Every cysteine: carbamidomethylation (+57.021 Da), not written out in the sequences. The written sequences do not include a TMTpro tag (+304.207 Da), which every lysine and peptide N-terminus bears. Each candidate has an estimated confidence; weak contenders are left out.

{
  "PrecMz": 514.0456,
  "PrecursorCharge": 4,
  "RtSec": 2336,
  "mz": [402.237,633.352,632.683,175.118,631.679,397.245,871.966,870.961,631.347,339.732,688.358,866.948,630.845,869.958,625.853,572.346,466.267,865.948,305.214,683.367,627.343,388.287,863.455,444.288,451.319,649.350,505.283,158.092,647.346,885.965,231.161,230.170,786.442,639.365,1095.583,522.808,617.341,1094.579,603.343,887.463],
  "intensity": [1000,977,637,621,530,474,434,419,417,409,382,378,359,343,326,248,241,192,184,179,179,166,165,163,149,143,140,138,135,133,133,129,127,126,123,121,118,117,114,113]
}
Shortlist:
1) RQVDQLTN[+0.9840]DKAR (confidence 99%)
Monoisotopic mass: 2052.1573 Da | Explained intensity: 50% | Protein match: Vimentin (VIM, P08670) | Residues: 159-170 | Organism: Homo sapiens | Observed mass: 2052.153 Da | Residues whose order the peaks leave open: Q2-V3, T7-N8
Assignments: y1-NH3+ at 158.09 | y1+ at 175.12 | b1++ at 231.16 | cleaved tag at 305.21 | y3++ at 339.73 | y4++ at 397.25 | b4++ at 402.24 | b5++ at 466.27 | y6++ at 505.28 | b6++ at 522.81 | b2-NH3+ at 572.35 | b10+++ at 603.34 | y8-NH3++ at 617.34 | y8++ at 625.85 | b8++ at 630.85 | b8++ isotope at 631.35 | y9++ at 683.37 | b9++ at 688.36 | b4-NH3+ at 786.44

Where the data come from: Sample source (organism): Homo sapiens. enzyme=trypsin. Instrument = Orbitrap Exploris 480; fragmentation = HCD.